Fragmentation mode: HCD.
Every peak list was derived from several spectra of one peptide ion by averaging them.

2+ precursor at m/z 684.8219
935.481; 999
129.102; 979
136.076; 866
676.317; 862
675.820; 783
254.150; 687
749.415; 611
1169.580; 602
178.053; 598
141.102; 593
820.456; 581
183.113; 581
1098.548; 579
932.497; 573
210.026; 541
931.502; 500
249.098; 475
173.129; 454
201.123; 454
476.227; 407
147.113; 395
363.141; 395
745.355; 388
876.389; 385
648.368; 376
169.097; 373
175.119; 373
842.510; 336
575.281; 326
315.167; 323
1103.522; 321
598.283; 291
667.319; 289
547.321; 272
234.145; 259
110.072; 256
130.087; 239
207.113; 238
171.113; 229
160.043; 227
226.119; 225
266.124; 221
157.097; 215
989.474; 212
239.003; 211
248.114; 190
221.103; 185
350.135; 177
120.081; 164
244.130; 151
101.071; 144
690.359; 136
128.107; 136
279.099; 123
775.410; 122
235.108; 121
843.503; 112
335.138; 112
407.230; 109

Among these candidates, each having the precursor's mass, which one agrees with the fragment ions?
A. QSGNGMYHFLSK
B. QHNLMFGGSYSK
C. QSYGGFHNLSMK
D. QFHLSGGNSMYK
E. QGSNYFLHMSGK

B, i.e. QHNLMFGGSYSK. Matches (b and y ions) = 2 for A, 8 for B, 1 for C, 1 for D and 1 for E.

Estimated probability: 99%
Interpreted peaks: {"a1": 101.071, "H immonium": 110.072, "F immonium": 120.081, "y1-H2O": 129.102, "y1-NH3": 130.087, "Y immonium": 136.076, "y1": 147.113, "y2": 234.145, "b2-H2O": 248.114, "b2-NH3": 249.098, "b2": 266.124, "b3-NH3": 363.141, "b4-NH3": 476.227, "y6": 598.283, "precursor-H2O²⁺": 675.820, "precursor-NH3²⁺": 676.317, "y7": 745.355, "y8": 876.389, "y9": 989.474, "y10": 1103.522}